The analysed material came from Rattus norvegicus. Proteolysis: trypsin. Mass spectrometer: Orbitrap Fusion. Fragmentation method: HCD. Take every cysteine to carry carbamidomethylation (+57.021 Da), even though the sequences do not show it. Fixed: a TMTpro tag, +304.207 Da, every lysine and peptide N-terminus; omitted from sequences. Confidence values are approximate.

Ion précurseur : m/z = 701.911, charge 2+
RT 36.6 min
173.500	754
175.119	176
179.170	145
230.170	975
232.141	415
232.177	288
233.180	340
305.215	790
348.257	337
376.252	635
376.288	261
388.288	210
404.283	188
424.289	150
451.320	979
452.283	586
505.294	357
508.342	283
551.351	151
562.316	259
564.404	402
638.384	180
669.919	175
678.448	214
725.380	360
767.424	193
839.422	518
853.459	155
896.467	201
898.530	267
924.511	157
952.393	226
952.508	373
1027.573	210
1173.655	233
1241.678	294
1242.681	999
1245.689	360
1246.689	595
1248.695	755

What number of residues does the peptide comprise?
7 residues.

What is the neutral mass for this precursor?
Applying (m/z − 1.00728) × 2 yields 1401.807 Da.

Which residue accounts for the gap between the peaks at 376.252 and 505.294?
For a gap of 129.042, the match is glutamate (E), with residue mass 129.043.

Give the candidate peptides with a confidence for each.
AEGYNLK, 0.99

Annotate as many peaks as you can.
305.215 -> tag ion, 348.257 -> a1+, 376.252 -> b1+, 451.320 -> y1+, 505.294 -> b2+, 562.316 -> b3+, 564.404 -> y2+, 678.448 -> y3+, 725.380 -> b4+, 839.422 -> b5+, 898.530 -> y5+, 924.511 -> a6+, 952.508 -> b6+, 1027.573 -> y6+

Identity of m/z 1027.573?
The annotation at m/z 1027.573 is y6+, which stands for the last 6 residues (EGYNLK), charge 1+.